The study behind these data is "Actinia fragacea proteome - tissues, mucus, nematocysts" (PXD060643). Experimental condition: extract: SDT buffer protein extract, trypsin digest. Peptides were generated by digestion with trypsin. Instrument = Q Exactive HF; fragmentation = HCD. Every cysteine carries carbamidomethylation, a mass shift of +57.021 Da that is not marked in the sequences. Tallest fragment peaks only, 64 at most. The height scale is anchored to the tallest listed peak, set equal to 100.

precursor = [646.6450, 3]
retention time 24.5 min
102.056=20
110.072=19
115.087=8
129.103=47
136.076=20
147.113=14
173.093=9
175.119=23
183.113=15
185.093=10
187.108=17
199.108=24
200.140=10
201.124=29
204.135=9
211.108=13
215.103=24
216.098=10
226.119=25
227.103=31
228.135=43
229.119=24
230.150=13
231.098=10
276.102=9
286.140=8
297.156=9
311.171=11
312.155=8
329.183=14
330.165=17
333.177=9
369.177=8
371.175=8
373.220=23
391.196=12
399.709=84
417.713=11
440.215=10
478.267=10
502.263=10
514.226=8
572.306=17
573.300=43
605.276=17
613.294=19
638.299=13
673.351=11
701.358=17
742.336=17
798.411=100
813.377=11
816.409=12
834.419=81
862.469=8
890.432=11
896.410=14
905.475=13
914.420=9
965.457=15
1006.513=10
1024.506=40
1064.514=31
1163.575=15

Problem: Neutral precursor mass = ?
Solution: Taking the proton mass 1.00728 off the m/z and then multiplying by 3 gives 1936.913 Da.

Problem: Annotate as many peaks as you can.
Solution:
175.119 y1 +R
373.220 y3 +PT
502.263 y4 +E
573.300 y5 +A
701.358 y6 +Q
798.411 y7 +P
399.709 y7(2+)
1024.506 y9 +PE
185.093 b2 +SP
514.226 b6
613.294 b7 +V
742.336 b8 +E
813.377 b9 +A
914.420 b10 +T
391.196 y7-17(2+)
896.410 b10-18
228.135 a3
216.098 int(AGS)
226.119 int(PAG)
297.156 int(PQA)
102.056 immonium E

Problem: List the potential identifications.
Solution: SPAGSNVEATPEPQAEPTR
Assignment confidence: 0.99

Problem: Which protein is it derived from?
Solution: Band 4.1-like protein 1 (LOC116288924, A0A6P8HGD4, Actinia tenebrosa), residues 649 to 667.

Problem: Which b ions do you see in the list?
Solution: b2, b6, b7, b8, b9 and b10.